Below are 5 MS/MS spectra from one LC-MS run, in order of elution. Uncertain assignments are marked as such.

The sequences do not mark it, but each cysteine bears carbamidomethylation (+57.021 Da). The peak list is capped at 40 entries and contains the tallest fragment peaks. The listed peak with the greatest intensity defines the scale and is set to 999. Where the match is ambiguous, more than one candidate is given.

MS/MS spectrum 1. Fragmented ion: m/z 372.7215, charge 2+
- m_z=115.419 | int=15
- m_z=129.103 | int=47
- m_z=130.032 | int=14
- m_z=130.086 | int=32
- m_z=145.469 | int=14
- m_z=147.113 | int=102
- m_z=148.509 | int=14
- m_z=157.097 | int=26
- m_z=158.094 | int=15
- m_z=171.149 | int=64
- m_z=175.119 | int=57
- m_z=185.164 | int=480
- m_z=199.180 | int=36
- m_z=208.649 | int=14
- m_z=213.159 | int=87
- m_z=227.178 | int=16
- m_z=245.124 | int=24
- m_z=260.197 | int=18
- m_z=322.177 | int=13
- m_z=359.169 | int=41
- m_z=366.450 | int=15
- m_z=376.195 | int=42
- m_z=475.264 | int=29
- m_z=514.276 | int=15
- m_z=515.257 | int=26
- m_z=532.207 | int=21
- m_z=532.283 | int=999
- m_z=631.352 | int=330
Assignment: IVGVNSR
Reliability: strong, 90%
Lower-ranked matches: none found
Modified residues: none
Order taken from the database: N5-S6
Annotated peaks:
y(5)	532.283
a(2)	185.164
y(6)	631.352
b(2)	213.159
y(1)	175.119
VG-CO internal	129.103
y(3)	376.195
y(3)-NH3	359.169
y(4)	475.264
y(5)-NH3	515.257
VG internal	157.097
y(2)-NH3	245.124
y(1)-NH3	158.094
y(5)-H2O	514.276

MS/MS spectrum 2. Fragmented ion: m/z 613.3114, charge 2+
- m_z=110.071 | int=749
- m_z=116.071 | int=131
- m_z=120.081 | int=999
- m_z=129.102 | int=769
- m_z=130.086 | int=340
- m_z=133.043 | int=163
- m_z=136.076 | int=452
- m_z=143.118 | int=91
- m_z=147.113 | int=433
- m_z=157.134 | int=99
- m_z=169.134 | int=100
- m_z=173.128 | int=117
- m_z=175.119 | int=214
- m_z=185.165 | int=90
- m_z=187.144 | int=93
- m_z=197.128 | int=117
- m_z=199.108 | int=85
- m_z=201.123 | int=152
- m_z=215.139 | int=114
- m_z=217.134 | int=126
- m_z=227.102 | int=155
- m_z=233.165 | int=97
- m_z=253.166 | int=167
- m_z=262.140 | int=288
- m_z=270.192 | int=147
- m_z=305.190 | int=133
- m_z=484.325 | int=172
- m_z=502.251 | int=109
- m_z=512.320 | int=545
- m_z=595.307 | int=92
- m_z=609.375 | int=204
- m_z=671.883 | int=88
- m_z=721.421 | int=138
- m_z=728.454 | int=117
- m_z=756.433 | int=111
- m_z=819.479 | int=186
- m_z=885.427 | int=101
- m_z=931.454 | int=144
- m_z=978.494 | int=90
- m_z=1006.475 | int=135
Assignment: none found

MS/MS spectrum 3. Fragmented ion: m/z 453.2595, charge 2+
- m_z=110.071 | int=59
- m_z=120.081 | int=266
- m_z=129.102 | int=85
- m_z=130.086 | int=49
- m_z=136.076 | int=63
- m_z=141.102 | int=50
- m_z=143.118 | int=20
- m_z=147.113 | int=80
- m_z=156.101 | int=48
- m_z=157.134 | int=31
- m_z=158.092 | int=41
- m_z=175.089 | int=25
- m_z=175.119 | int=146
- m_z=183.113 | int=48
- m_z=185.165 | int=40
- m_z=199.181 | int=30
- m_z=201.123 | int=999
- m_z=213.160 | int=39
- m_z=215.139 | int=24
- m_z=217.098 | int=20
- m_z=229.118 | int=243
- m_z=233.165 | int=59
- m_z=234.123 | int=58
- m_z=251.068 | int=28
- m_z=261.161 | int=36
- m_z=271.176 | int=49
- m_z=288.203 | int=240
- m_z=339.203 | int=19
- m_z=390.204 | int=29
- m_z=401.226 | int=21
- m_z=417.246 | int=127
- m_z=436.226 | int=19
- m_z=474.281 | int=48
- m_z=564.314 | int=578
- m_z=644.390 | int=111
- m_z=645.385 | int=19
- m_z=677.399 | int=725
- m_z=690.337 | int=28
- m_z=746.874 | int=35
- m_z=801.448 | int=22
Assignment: DIIFELR
Reliability: moderate, 75%
Lower-ranked matches: DLLFEIR [very weak, 10%]
Annotated peaks under the best match:
a(2)	201.123
y(5)	677.399
y(4)	564.314
imm(F)	120.081
b(2)	229.118
y(2)	288.203
y(1)	175.119
y(3)	417.246
IF-CO internal	233.165
y(2)-NH3	271.176
y(1)-NH3	158.092
IF internal	261.161
IFE internal	390.204
y(5)(2+)	339.203

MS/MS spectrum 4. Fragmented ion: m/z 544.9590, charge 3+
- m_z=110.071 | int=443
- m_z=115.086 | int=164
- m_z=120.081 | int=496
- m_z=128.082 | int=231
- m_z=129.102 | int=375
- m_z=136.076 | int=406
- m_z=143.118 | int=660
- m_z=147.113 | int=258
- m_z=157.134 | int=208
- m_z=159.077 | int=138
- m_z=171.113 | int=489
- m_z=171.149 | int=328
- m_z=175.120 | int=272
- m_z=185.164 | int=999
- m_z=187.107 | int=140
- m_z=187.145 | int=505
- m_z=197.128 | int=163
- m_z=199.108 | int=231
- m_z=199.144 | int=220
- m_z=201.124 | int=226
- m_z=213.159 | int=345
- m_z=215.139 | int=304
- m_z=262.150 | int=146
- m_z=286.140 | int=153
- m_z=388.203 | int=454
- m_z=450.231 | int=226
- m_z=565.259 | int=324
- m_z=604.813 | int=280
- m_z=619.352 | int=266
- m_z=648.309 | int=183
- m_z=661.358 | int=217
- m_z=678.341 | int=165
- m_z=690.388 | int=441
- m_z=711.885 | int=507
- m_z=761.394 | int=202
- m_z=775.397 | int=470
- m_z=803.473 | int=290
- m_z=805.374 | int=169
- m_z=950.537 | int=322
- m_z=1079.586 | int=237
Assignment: no reliable match

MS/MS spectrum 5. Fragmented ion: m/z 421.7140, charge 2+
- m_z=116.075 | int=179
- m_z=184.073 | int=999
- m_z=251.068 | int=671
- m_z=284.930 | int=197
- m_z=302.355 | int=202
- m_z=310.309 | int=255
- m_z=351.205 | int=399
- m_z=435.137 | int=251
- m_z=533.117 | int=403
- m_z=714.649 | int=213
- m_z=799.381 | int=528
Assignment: unknown

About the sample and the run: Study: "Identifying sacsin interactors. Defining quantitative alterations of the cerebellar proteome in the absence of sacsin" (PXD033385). Species in the dataset: Homo sapiens and Mus musculus. The sample: strain: C57BL/6; material: cerebellum; genotype: Sacs knockout; extract: whole tissue lysate (8 M urea); method: Orbitrap Exploris 480. The digestion used trypsin. Fragmentation | HCD.